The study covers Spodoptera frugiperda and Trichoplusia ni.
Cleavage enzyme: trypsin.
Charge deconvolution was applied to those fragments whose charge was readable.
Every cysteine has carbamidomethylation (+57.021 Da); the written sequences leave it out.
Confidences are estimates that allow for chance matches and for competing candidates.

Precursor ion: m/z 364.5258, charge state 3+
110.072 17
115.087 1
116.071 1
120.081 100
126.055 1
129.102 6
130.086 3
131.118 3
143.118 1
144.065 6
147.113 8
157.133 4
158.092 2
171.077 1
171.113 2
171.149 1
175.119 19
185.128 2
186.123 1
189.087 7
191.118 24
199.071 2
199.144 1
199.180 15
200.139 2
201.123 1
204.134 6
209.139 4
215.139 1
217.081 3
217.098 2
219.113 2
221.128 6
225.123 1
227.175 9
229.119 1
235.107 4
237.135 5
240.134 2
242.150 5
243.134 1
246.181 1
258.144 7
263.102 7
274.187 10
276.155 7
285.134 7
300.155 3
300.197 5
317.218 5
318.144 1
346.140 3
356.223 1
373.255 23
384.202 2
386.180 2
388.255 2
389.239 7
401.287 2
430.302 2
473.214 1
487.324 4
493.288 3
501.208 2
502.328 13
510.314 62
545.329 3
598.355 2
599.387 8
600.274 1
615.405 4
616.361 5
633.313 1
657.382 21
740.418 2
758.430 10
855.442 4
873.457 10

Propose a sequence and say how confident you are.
{"AFDTFHVVR": 0.99}

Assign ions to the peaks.
175.119 (y1), 274.187 (y2), 373.255 (y3), 510.314 (y4), 657.382 (y5), 758.430 (y6), 873.457 (y7), 219.113 (b2), 158.092 (y1-NH3), 493.288 (y4-NH3), 740.418 (y6-H2O), 855.442 (y7-H2O), 191.118 (a2), 171.149 (internal-VV-CO), 189.087 (internal-DT-CO), 199.071 (internal-DT-H2O), 199.144 (internal-VV), 209.139 (internal-HV-CO), 217.081 (internal-DT), 235.107 (internal-FD-CO), 237.135 (internal-HV), 263.102 (internal-FD), 285.134 (internal-FH), 384.202 (internal-FHV), 386.180 (internal-TFH), 501.208 (internal-DTFH), 110.072 (imm. H), 120.081 (imm. F)

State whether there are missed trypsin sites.
The peptide contains none.

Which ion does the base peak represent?
At m/z 120.081: imm. F, corresponding to the immonium ion of phenylalanine.

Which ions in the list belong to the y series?
y1, y2, y3, y4, y5, y6 and y7.